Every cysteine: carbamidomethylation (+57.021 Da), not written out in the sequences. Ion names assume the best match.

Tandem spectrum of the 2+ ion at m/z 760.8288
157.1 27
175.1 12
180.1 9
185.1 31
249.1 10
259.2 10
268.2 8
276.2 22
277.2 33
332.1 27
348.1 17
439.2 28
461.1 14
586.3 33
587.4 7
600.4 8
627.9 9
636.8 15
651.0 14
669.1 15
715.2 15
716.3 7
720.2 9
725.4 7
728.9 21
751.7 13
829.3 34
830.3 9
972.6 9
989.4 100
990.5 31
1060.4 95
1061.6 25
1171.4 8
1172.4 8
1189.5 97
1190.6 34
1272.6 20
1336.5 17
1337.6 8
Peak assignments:
  175.1 y1 +R
  276.2 y2 +T
  439.2 y3 +Y
  586.3 y4 +F
  715.2 y5 +E
  829.3 y6 +N
  989.4 y7 +C
  1060.4 y8 +A
  1189.5 y9 +E
  1336.5 y10 +M(ox)
  669.1 y10++
  725.4 y11++ +L
  185.1 b2 +AL
  332.1 b3 +M(ox)
  461.1 b4 +E
  259.2 y2-NH3
  1171.4 y9-H2O
  157.1 a2 or y1-H2O
  751.7 precursor-H2O++
  587.4 y4 13C
  830.3 y6 13C
  990.5 y7 13C
  1061.6 y8 13C
  1190.6 y9 13C
  1337.6 y10 13C
Top hit: ALM(ox)EACNEFYTR (confidence 99%)
Cleavages seen: 11 of 11
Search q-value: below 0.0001
Species: Homo sapiens
Residues whose order the peaks leave open: none

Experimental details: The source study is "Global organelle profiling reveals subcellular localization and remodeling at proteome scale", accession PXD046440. Species listed for the study: Homo sapiens and Human coronavirus OC43. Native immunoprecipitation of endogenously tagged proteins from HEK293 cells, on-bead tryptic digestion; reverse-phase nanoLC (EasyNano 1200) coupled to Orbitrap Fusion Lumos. The proteins had been digested by trypsin. The measurements used Orbitrap Fusion Lumos as the mass spectrometer and HCD for fragmentation. MS2 resolution: low (0.5 m/z tolerance).